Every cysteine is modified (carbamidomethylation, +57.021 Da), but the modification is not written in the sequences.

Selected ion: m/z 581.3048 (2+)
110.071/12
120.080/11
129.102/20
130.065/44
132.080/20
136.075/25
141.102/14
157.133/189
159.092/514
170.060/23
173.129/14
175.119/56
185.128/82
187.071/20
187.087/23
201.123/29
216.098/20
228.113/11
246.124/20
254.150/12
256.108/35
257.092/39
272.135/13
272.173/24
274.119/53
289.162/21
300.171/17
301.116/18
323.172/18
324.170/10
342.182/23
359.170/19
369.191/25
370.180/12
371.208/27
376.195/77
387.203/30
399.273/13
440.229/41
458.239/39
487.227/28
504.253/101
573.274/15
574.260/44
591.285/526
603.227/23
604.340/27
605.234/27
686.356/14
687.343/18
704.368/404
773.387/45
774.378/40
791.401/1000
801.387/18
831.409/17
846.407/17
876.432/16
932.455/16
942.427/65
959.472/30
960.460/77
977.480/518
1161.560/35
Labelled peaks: 175.12 -> y1, 289.16 -> y2, 376.20 -> y3, 504.25 -> y4, 591.29 -> y5, 704.37 -> y6, 791.40 -> y7, 977.48 -> y8, 185.13 -> b2, 371.21 -> b3, 458.24 -> b4, 272.14 -> y2-NH3, 359.17 -> y3-NH3, 487.23 -> y4-NH3, 573.27 -> y5-H2O, 574.26 -> y5-NH3, 686.36 -> y6-H2O, 687.34 -> y6-NH3, 773.39 -> y7-H2O, 774.38 -> y7-NH3, 387.20 -> y7-H2O(2+), 959.47 -> y8-H2O, 960.46 -> y8-NH3, 440.23 -> b4-H2O, 157.13 -> a2, 173.13 -> internal SL-CO, 201.12 -> internal SL, 216.10 -> internal SQ, 246.12 -> internal WS-CO, 256.11 -> internal WS-H2O, 272.17 -> internal LW-CO, 274.12 -> internal WS, 300.17 -> internal LW, 159.09 -> immonium W
Top hit: ALWSLSQSNR
Confidence in the match: 99%
PTMs: none
Molecular formula: C50H80N16O16
Mass error: +1.1 ppm
Share of listed intensity explained: 86%
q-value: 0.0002
Order taken from the database: A1-L2

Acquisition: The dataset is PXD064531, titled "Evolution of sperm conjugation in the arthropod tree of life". Recorded for this sample: organism: Cuerna striata; material: spermatostyles (pooled from several males); extract: SDS-PAGE gel slice, in-gel tryptic digest; fraction: gel slice 3. Digested with trypsin. For these measurements the instrument was Orbitrap Fusion Lumos.